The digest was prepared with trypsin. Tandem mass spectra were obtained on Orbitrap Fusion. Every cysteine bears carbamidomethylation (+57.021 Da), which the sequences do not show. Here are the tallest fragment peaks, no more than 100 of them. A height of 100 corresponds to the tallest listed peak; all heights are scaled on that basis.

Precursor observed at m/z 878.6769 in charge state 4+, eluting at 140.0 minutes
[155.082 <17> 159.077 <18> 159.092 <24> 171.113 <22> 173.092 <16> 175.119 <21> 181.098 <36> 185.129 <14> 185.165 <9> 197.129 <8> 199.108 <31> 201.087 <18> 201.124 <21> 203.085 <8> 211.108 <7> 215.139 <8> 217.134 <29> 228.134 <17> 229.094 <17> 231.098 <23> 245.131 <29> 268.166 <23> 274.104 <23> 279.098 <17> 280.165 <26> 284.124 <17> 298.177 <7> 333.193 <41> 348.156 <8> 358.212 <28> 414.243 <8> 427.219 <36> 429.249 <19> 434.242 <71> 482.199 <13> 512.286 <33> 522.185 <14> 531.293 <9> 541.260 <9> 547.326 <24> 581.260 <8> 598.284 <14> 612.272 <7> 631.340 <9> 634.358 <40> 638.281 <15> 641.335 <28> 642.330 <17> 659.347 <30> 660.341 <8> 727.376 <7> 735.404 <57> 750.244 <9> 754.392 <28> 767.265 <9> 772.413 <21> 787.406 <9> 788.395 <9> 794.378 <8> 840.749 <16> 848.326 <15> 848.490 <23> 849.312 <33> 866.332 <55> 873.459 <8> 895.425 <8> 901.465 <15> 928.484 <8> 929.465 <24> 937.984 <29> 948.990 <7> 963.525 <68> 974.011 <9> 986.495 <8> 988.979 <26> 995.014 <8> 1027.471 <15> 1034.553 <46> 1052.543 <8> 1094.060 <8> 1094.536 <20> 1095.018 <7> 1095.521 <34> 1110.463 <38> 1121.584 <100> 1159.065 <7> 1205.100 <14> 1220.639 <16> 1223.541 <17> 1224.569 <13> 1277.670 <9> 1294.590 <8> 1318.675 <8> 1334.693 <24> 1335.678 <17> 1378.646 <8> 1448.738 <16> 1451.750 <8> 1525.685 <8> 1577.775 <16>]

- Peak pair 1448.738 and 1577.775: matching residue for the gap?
  Gap 129.037: glutamate (E), residue mass 129.043.

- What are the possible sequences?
  1. YDENGGMVPFLATEIPTVENGGVSADLTSITWK [firm]

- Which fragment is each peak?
  internal AT-H2O 155.08
internal SA 159.08
immonium W 159.09
internal PT-CO 171.11
internal AT 173.09
internal PT-H2O 181.10
internal LA 185.13
internal VP 197.13
internal PT 199.11
internal TV 201.12
internal LT 215.14
internal PF-CO 217.13
internal NGG 229.09
internal TE 231.10
internal PF 245.13
internal SAD 274.10
b2+ 279.10
internal PTV-H2O 280.17
internal PTV 298.18
y2+ 333.19
internal PFL 358.21
internal PTVE 427.22
internal PFLA 429.25
y3+ 434.24
b4+ 522.19
internal PTVEN 541.26
y4+ 547.33
internal PTVENG 598.28
y5+ 634.36
y13-NH3++ 659.35
y6+ 735.40
b7-NH3+ 750.24
b7+ 767.27
b8-H2O+ 848.33
y7+ 848.49
b8-NH3+ 849.31
b8+ 866.33
y18-NH3++ 929.47
y18++ 937.98
y8+ 963.53
y9+ 1034.55
b10+ 1110.46
y10+ 1121.58
y11+ 1220.64
b11+ 1223.54
y12+ 1277.67
b12+ 1294.59
y13+ 1334.69
y14+ 1448.74
y15+ 1577.78

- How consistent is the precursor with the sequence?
  The computed m/z is 878.6789; the error is therefore -2.3 ppm.